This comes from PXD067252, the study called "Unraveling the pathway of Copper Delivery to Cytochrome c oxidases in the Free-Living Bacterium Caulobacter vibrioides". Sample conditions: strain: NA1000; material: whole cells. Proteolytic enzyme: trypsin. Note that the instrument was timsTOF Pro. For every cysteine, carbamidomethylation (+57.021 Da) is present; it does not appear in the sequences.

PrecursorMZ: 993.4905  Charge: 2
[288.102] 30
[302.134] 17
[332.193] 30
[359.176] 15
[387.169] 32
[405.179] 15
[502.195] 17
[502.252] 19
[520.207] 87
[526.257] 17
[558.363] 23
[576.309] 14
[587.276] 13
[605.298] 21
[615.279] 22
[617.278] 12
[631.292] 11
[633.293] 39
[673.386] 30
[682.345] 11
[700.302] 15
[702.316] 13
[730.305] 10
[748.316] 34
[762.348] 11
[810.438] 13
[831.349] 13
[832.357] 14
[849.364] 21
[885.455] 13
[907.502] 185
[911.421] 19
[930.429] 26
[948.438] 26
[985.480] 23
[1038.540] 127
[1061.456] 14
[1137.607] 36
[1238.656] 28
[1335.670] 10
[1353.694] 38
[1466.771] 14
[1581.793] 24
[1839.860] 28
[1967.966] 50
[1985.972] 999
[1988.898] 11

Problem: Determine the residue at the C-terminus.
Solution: K (lysine).

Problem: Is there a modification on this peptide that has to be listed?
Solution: None.

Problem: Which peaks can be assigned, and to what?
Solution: [(1985.97, "precursor"), (907.50, "y8"), (1038.54, "y9"), (520.21, "b5"), (633.29, "b6"), (1353.69, "y12"), (1137.61, "y10"), (748.32, "b7"), (387.17, "b4-H2O"), (288.10, "b3-H2O"), (332.19, "y3"), (673.39, "y6"), (1839.86, "b17"), (1238.66, "y11"), (930.43, "b9-H2O"), (948.44, "b9"), (1581.79, "y14"), (558.36, "y5"), (615.28, "b6-H2O"), (849.36, "b8"), (605.30, "a6"), (911.42, "b17-H2O++"), (502.20, "b5-H2O"), (302.13, "int. SVD"), (405.18, "b4"), (1061.46, "b10-H2O"), (1466.77, "y13"), (810.44, "y7"), (831.35, "b8-H2O"), (762.35, "b14-H2O++"), (1335.67, "y12-H2O"), (730.31, "b7-H2O")]

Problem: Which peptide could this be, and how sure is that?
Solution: MSSVDIDTVMPHDLINAK (prob. 99%)

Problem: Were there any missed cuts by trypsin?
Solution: Count: 0.

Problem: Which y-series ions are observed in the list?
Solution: y3, y5, y6, y7, y8, y9, y10, y11, y12, y13 and y14.

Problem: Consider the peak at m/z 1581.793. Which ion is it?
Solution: That's y14 at m/z 1581.793, in other words the last 14 residues (DIDTVMPHDLINAK), charge 1+.